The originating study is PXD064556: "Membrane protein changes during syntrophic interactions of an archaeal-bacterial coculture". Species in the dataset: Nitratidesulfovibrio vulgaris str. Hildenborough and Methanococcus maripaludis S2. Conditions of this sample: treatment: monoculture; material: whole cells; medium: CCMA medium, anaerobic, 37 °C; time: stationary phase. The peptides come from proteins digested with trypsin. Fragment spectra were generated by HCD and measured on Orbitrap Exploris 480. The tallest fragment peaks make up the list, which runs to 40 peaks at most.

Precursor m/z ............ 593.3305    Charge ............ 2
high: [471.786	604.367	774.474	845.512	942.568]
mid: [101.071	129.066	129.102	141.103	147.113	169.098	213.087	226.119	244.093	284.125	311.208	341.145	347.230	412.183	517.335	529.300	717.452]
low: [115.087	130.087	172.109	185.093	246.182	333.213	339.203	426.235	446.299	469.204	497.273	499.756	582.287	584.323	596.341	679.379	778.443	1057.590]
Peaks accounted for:
* 101.071 = a2
* 129.066 = b2
* 129.102 = y1-H2O
* 130.087 = y1-NH3
* 141.103 = int(PA-CO)
* 147.113 = y1
* 169.098 = int(PA)
* 185.093 = int(DP-CO)
* 213.087 = int(DP)
* 226.119 = int(PAG)
* 244.093 = b3
* 246.182 = y2
* 284.125 = int(ADP)
* 339.203 = int(PAGI)
* 341.145 = b4
* 347.230 = y3
* 412.183 = b5
* 426.235 = int(PAGIS)
* 446.299 = y4
* 469.204 = b6
* 471.786 = y10^2
* 497.273 = int(PAGISA)
* 517.335 = y5
* 529.300 = y11^2
* 582.287 = b7
* 584.323 = precursor-H2O^2
* 604.367 = y6
* 717.452 = y7
* 774.474 = y8
* 845.512 = y9
* 942.568 = y10
* 1057.590 = y11
Suggested sequence: GADPAGISAVTVK - near certain
PTMs: none | Chemical formula: C51H88N14O18 | Explained intensity: 95% | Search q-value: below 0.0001